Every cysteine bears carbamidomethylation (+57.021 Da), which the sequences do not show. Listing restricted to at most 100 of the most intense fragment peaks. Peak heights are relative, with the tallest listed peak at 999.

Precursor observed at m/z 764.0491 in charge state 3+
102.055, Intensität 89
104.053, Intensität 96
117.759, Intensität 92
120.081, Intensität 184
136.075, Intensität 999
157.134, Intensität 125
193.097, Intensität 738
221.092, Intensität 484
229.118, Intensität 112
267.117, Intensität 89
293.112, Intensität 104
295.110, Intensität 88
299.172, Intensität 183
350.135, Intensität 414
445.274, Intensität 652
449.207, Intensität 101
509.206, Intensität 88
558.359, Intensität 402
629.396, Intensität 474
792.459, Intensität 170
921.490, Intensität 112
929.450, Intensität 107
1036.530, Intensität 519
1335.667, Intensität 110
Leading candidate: GYEVLYMVDAIDEYAIGQLK (0.99)
Modifications: none | Calculated mass: 2289.1239 Da | Bond coverage: 10 of 19 | Measured neutral mass: 2289.125 Da | Order not shown by the fragments: G1-Y2, L5-V8, D9-I11, G17-K20
Explained peaks: 136.08 = imm(Y); 193.10 = a2; 445.27 = y4; 1036.53 = y9; 221.09 = b2; 629.40 = y6; 350.14 = b3; 558.36 = y5; 299.17 = IGQ internal; 792.46 = y7; 229.12 = EV internal; 921.49 = y8; 1335.67 = y12; 293.11 = YE internal; 449.21 = b4; 104.05 = imm(M); 102.06 = imm(E); 267.12 = YM-28 internal; 295.11 = YM internal; 509.21 = YMVD internal

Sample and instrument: Enzyme used for proteolysis: trypsin. Mass spectrometer: Q Exactive.